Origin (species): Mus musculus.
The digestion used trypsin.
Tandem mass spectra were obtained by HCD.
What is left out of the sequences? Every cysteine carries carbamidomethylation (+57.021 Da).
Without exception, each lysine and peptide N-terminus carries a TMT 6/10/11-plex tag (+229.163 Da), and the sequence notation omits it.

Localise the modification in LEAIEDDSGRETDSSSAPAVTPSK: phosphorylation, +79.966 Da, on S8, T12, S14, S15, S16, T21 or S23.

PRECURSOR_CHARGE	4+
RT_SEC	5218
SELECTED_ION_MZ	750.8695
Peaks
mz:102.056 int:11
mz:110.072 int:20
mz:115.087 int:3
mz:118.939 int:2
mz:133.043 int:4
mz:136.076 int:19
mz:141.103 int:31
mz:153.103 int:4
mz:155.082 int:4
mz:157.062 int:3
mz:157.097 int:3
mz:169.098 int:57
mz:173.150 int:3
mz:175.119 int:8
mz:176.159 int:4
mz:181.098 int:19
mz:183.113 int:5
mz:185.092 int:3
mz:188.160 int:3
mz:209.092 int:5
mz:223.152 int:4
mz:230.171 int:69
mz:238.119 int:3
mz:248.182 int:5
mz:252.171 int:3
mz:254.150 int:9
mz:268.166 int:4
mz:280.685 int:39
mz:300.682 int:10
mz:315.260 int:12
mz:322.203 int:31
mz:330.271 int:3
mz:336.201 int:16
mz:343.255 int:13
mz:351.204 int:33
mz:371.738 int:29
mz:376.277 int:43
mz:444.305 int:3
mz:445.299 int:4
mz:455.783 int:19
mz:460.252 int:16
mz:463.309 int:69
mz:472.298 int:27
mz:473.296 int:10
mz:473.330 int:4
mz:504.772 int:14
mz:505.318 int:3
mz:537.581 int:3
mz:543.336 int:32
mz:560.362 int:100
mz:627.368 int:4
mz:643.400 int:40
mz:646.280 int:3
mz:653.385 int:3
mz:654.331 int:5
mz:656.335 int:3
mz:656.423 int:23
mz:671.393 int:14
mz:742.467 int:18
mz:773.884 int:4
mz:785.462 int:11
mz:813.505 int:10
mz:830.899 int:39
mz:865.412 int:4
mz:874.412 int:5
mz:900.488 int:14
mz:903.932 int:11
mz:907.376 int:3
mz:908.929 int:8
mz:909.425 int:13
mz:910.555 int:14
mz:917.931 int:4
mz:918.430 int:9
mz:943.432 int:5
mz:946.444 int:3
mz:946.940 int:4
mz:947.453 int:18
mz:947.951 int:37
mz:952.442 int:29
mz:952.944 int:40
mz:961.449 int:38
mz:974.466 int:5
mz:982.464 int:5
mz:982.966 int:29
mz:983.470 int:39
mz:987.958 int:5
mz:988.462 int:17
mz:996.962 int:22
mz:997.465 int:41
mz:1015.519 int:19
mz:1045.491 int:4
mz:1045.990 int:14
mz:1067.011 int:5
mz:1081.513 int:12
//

Looking at y3++ at 280.685, y2 at 463.309 and y3 at 560.362, the match is with T21, not with S23. The site that agrees with y7++ at 504.772, b16++ at 961.449 and b17++ at 996.962 is T21 and not S16. The observation of y7++ at 504.772, b16++ at 961.449 and b17++ at 996.962 is consistent with T21 and inconsistent with S15. T21 carries the modification: LEAIEDDSGRETDSSSAPAVT[Phospho]PSK.

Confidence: 99%
Fragment matches: 560.362 y3 | 463.309 y2 | 230.171 cleaved tag | 169.098 int AP | 376.277 y1 | 997.465 b17++ M+1 | 643.400 y4-H3PO4 | 952.944 b16-H2O++ M+1 | 280.685 y3++ | 830.899 b13++ | 961.449 b16++ | 543.336 b3 | 322.203 y4-H3PO4++ | 141.103 int AP-CO | 371.738 y5-H3PO4++ | 952.442 b16-H2O++ | 472.298 b2 | 656.423 b4 | 996.962 b17++ | 1015.519 b7 | 455.783 y7-H3PO4++ | 742.467 y5-H3PO4 | 988.462 b17-NH3++ | 910.555 y7-H3PO4 | 504.772 y7++ | 900.488 b6 | 909.425 b15-NH3++ | 343.255 b1 | 315.260 a1 | 785.462 b5 | 102.056 Imm-E | 813.505 y6-H3PO4 | 918.430 b15++ M+1 | 908.929 b15-H2O++ | 874.412 b14++ | 987.958 b17-H2O++ | 917.931 b15++ | 865.412 b14-H2O++ | 268.166 int PAV | 445.299 y2-H2O | 223.152 y2-H2O++ | 1045.491 b18++ | 185.092 int PS | 444.305 a2 | 157.097 int PS-CO